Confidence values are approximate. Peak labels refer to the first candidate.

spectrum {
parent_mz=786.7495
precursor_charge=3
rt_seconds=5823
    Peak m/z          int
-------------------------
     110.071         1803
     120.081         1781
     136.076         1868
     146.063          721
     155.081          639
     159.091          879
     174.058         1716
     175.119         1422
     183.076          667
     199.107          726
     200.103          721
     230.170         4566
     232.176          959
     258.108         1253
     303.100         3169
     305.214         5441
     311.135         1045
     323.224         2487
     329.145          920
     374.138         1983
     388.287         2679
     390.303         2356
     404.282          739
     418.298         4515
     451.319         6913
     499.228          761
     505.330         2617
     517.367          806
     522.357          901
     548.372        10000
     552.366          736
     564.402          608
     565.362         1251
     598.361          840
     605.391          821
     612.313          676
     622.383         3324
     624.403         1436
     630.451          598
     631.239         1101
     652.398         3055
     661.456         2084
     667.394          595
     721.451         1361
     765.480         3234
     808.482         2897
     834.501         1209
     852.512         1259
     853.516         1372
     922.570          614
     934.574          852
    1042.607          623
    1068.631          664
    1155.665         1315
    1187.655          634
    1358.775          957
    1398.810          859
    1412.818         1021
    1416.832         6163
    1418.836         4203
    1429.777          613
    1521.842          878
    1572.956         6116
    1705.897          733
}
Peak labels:
imm. H 110.071
imm. Y 136.076
a1 146.063
b1 174.058
b2 303.100
whole tag 305.214
EAQ-H2O internal 311.135
EAQ internal 329.145
b3 374.138
y1 451.319
PTYH internal 499.228
y2 548.372
PTYHL internal 612.313
b5 631.239
y3 661.456
Call: (ac)-MEAQELGSPTPTYHLLPK(tmtpro)
Estimated confidence: 90%
Alternative assignments: none
Chemical formula: C100[13C]7H169N23[15N]2O32S | Calculated mass: 2357.2262 Da | Mass error: +0.2 ppm | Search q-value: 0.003 | Species: Mus musculus

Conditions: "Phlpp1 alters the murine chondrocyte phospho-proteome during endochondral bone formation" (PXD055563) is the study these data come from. The specimen is from Mus musculus. Conditions of this sample: material: chondrocytes; extract: total protein (unenriched); fraction: 01. The peptides come from proteins digested with trypsin. The spectra were recorded on Orbitrap Fusion Lumos.